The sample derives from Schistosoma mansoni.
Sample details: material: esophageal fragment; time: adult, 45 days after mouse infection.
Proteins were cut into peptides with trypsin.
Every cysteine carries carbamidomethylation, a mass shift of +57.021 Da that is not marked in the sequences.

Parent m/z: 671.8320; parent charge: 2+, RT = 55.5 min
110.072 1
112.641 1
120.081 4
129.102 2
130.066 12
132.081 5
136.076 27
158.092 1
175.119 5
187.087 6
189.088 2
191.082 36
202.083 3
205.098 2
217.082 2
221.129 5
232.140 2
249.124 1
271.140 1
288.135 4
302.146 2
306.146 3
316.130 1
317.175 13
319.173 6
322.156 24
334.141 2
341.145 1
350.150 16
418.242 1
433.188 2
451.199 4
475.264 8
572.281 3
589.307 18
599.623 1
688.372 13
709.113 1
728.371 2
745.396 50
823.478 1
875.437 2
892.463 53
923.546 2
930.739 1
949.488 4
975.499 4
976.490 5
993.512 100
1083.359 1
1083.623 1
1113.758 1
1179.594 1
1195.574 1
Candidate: YWTFGVNGVSGR
Confidence: 99%
Other possibilities: none
Modified residues: none
Monoisotopic mass: 1341.6466 Da
Matched intensity: 78%
Backbone bonds with an ion: 11 of 11
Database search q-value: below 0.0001
Source protein: T-complex protein 1 subunit gamma (A0A3Q0KEY1)
Taxon: Schistosoma mansoni
Neutral mass: 1341.649 Da
Order not shown by the fragments: none
Peak assignments: F immonium 120.08; Y immonium 136.08; y1-NH3 158.09; y1 175.12; internal FG 205.10; internal TF-CO 221.13; y2 232.14; internal TF 249.12; internal GVN 271.14; internal WT 288.14; y3-NH3 302.15; internal TFG 306.15; y3 319.17; a2 322.16; b2 350.15; y4 418.24; b3-H2O 433.19; b3 451.20; y5 475.26; y6-NH3 572.28; y6 589.31; y7 688.37; y8-NH3 728.37; y8 745.40; y9-NH3 875.44; y9 892.46; y10-H2O 975.50; y10-NH3 976.49; y10 993.51; y11 1179.59